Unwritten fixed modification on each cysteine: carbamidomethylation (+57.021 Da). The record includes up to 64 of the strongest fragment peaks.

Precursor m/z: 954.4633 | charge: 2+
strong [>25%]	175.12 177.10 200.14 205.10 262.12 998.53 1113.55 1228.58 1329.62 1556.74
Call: GFFNLTDDTESFFVLR [90%]
Molecular formula: C89H126N20O27 | Theoretical neutral mass: 1906.9101 Da | Precursor mass error: +1.0 ppm | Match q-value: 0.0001 | Observed mass: 1906.912 Da
Matched peaks: y(11) = 1329.62; a(2) = 177.10; y(8) = 998.53; FN internal = 262.12; y(9) = 1113.55; y(1) = 175.12; y(10) = 1228.58; y(13) = 1556.74; b(2) = 205.10

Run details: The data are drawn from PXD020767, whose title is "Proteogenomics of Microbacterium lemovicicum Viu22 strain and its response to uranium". In terms of species, the sample is from Microbacterium sp. LEw-1055. Experimental condition: strain: Viu22. The protein sample was treated with trypsin for digestion. Spectra from Q Exactive HF.